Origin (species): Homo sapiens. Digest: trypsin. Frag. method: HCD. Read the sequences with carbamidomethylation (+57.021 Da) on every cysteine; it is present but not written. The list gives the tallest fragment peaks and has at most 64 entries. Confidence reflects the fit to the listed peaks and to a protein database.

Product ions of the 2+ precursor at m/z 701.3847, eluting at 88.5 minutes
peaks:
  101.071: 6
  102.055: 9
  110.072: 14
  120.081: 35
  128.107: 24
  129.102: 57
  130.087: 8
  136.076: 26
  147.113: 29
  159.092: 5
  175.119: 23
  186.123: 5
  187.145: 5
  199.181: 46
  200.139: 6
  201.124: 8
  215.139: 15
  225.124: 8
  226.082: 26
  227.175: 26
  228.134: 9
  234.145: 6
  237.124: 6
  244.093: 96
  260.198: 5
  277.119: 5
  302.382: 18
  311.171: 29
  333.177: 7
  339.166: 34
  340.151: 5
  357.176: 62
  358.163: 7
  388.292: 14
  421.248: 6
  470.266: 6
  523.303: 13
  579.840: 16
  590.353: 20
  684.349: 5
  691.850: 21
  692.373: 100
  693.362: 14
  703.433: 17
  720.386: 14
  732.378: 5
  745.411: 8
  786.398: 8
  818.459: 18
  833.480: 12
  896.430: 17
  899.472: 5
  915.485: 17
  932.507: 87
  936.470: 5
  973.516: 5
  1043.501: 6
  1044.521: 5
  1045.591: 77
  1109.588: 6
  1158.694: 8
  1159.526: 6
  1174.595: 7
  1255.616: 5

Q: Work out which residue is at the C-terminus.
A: Lysine, written K.

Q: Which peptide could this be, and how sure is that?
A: ENIINDLSDKLK
Certainty: 0.99
Competing matches: none found

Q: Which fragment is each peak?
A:
102.055,a1
129.102,y1-H2O
130.087,y1-NH3
147.113,y1
199.181,II-CO internal
200.139,NI-CO internal
201.124,LS internal
226.082,b2-H2O
227.175,II internal
228.134,NI internal
244.093,b2
260.198,y2
339.166,b3-H2O
340.151,b3-NH3
357.176,b3
388.292,y3
470.266,b4
523.303,y9^2
579.840,y10^2
590.353,y5
692.373,parent-H2O^2
703.433,y6
818.459,y7
915.485,y8-NH3
932.507,y8
1045.591,y9

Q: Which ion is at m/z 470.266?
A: You are looking at b4 at m/z 470.266, which corresponds to the first 4 residues (ENII), charge 1+.